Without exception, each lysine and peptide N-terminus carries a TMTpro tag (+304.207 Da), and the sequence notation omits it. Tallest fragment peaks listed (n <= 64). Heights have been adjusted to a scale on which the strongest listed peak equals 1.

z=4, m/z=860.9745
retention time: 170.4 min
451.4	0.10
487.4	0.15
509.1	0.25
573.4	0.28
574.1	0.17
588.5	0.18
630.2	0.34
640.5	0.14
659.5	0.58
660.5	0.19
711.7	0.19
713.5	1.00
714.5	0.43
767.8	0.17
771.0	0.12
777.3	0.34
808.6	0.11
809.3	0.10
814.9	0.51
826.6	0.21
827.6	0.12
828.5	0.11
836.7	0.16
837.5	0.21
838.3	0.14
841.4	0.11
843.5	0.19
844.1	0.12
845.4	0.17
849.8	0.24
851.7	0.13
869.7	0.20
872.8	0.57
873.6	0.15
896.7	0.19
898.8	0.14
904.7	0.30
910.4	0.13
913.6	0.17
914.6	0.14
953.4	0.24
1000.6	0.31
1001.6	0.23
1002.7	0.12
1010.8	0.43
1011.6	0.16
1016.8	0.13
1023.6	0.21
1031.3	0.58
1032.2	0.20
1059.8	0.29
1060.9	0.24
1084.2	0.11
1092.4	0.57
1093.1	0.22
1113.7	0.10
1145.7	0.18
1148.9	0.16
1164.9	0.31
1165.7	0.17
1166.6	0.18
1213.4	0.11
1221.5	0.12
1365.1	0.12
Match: LVAAPLFELYDNAPGYGPIISSLPQLLSR + a sodium ion in place of a proton (+21.982 Da) (site open) (40%)
Peak identities:
451.4	0.10 = ?
487.4	0.15 = ?
509.1	0.25 = ?
573.4	0.28 = ?
574.1	0.17 = ?
588.5	0.18 = b3
630.2	0.34 = b9++
640.5	0.14 = ?
659.5	0.58 = b4
660.5	0.19 = b4 isotope
711.7	0.19 = ?
713.5	1.00 = y6
714.5	0.43 = y6 isotope
767.8	0.17 = ?
771.0	0.12 = ?
777.3	0.34 = ?
808.6	0.11 = y7-H2O
809.3	0.10 = ?
814.9	0.51 = ?
826.6	0.21 = y7
827.6	0.12 = y7 isotope
828.5	0.11 = ?
836.7	0.16 = ?
837.5	0.21 = ?
838.3	0.14 = ?
841.4	0.11 = ?
843.5	0.19 = ?
844.1	0.12 = ?
845.4	0.17 = ?
849.8	0.24 = y16++
851.7	0.13 = ?
869.7	0.20 = b6
872.8	0.57 = ?
873.6	0.15 = ?
896.7	0.19 = ?
898.8	0.14 = ?
904.7	0.30 = ?
910.4	0.13 = ?
913.6	0.17 = y8
914.6	0.14 = ?
953.4	0.24 = ?
1000.6	0.31 = y9
1001.6	0.23 = y9 isotope
1002.7	0.12 = ?
1010.8	0.43 = y19++
1011.6	0.16 = ?
1016.8	0.13 = b7
1023.6	0.21 = ?
1031.3	0.58 = b16++
1032.2	0.20 = ?
1059.8	0.29 = b17++
1060.9	0.24 = ?
1084.2	0.11 = ?
1092.4	0.57 = y20++
1093.1	0.22 = ?
1113.7	0.10 = y10
1145.7	0.18 = ?
1148.9	0.16 = y21++
1164.9	0.31 = b19++
1165.7	0.17 = ?
1166.6	0.18 = ?
1213.4	0.11 = y22++
1221.5	0.12 = b20++
1365.1	0.12 = b23++

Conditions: The sample was prepared from Homo sapiens. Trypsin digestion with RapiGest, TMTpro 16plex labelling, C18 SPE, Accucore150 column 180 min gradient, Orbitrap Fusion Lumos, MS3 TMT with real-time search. Recorded for this sample: strain: HEK293T; material: cultured cells; extract: AHA-labelled newly synthesized proteins, streptavidin enrichment. The protein sample was treated with trypsin for digestion. Recorded with CID fragmentation (instrument: Orbitrap Fusion Lumos). Fragment m/z values are accurate only to about 0.5.